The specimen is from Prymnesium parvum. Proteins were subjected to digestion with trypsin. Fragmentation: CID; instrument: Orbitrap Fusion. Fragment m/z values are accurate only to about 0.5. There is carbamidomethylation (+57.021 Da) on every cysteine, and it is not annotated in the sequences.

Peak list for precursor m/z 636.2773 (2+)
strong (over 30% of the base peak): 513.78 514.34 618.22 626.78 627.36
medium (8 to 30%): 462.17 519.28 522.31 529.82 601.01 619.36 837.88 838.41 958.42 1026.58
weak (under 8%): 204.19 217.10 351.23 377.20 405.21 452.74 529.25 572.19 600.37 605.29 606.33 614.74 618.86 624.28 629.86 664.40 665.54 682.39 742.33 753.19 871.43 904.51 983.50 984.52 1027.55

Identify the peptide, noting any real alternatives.
  QGGASEDEFFGK (confidence 99%)

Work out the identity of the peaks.
626.78 = parent-18^2 | 958.42 = y8 | 742.33 = y6 | 871.43 = y7 | 351.23 = y3 | 204.19 = y2 | 572.19 = y11^2

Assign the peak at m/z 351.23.
Identity of m/z 351.23: y3 - the last 3 residues (FGK), charge 1+.

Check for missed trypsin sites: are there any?
Missed cleavages: none.

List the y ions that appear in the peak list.
y2, y3, y6, y7, y8 and y11.